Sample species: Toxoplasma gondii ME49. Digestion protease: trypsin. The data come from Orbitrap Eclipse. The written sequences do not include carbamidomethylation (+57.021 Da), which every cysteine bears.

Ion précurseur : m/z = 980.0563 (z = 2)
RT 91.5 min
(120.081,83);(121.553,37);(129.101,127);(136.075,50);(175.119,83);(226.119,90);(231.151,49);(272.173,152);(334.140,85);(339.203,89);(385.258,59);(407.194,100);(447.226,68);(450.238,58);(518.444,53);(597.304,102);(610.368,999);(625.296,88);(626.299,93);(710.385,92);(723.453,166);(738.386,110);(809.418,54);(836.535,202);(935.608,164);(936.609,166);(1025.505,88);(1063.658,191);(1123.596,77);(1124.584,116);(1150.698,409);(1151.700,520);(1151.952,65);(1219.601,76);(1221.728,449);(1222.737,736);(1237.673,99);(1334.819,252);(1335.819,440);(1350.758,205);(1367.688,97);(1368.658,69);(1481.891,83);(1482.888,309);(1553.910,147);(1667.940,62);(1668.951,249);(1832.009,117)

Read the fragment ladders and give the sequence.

A precursor at m/z 980.0563 with charge 2+ means a neutral mass of 1958.098 Da.

y ions, from the C-terminus, starting at water plus a proton (19.018):
y1 175.119: +156.101 = R
y2 272.173: +97.054 = P
y3 385.258: +113.085 = L/I
y5 610.368: +225.110 = a gap, perhaps P + Q
y6 723.453: +113.085 = L/I
y7 836.535: +113.082 = L/I
y8 935.608: +99.073 = V
y9 1063.658: +128.050 = Q
y10 1150.698: +87.040 = S
y11 1221.728: +71.030 = A
y12 1334.819: +113.091 = L/I
y13 1481.891: +147.072 = F
y15 1667.940: +186.049 = a gap, perhaps A + D, or E + G
Subtracting the last y ion from MH+: 291.17 = a gap, perhaps K + Y

Beginning at a proton (1.007), read the b ions from the N-terminus:
b ion 407.194: +406.187 = a gap of unknown composition
b ion 625.296: +218.102 = a gap, perhaps A + F
b ion 738.386: +113.090 = L/I
b ion 809.418: +71.032 = A
b ion 1123.596: +314.178 = a gap, perhaps K + W

Across the two ladders, b 407.194 to the complement of y 1667.940: 115.02 = D
Across the two ladders, b 407.194 to the complement of y 1481.891: 71.03 = A

Sequence with mass gaps: [291.17]DAFLASQVLL[225.110]LPR. Leu and Ile weigh the same, so both are written L.

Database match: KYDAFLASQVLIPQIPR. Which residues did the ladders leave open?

291.17 Da is KY, whose residues add up to 291.158.
225.110 Da is PQ, whose residues add up to 225.111.
Whole peptide: calculated 1958.099 Da, measured 1958.098.

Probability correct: 99%
Peak labels: y5 at 610.368, y10 13C at 1151.700, y11 at 1221.728, y10 at 1150.698, y12 at 1334.819, y7 at 836.535, y9 at 1063.658, y6 at 723.453, y8 13C at 936.609, y8 at 935.608, y2 at 272.173, b6 at 738.386, a5 at 597.304, b3 at 407.194, a6 at 710.385, internal PQ at 226.119, internal IPQ at 339.203, b5 at 625.296, internal DAF at 334.140, immonium F at 120.081, y13 at 1481.891, y1 at 175.119, b10 at 1123.596, internal DAFL at 447.226, y15 at 1667.940, y3 at 385.258, b7 at 809.418, immonium Y at 136.075